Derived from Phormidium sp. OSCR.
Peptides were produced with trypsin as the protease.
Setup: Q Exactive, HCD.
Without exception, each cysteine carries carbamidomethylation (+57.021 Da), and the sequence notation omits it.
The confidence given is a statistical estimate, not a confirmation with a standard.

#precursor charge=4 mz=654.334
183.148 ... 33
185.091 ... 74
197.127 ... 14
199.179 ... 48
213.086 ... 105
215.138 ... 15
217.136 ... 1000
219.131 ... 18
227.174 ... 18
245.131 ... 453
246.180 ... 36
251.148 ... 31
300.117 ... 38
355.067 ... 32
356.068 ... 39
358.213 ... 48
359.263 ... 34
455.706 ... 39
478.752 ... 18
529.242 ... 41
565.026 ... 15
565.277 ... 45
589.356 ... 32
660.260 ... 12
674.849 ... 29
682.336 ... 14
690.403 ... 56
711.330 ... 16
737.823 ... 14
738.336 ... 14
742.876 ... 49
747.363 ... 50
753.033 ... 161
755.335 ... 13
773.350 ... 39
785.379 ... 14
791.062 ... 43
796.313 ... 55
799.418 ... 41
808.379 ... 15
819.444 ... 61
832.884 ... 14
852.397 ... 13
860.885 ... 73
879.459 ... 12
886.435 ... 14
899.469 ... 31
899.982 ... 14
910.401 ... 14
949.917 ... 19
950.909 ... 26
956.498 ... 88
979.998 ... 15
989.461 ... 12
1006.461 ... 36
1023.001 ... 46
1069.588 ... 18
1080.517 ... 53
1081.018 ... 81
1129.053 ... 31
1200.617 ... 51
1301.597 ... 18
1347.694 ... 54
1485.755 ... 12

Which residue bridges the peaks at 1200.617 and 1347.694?
Observed difference: 147.077. Matching residue: phenylalanine (F). Residue mass: 147.068.

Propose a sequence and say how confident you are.
MILPDSCTVLHFMLHETTELVK (99%)

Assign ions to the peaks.
internal PD-CO at 185.091, internal IL-CO at 199.179, internal PD at 213.086, a(2) at 217.136, internal IL at 227.174, b(2) at 245.131, y(2) at 246.180, internal LH at 251.148, internal PDS at 300.117, b(3) at 358.213, y(3) at 359.263, y(8)²⁺ at 478.752, y(19)⁴⁺ at 565.026, y(5) at 589.356, internal PDSCTV at 660.260, y(17)³⁺ at 682.336, y(6) at 690.403, y(12)²⁺ at 742.876, y(19)³⁺ at 753.033, b(13)²⁺ at 773.350, y(13)²⁺ at 799.418, y(7) at 819.444, y(15)²⁺ at 899.469, y(8) at 956.498, y(17)²⁺ at 1023.001, y(9) at 1069.588, y(18)²⁺ at 1080.517, y(18)²⁺ 13C at 1081.018, y(19)²⁺ at 1129.053, y(10) at 1200.617, y(11) at 1347.694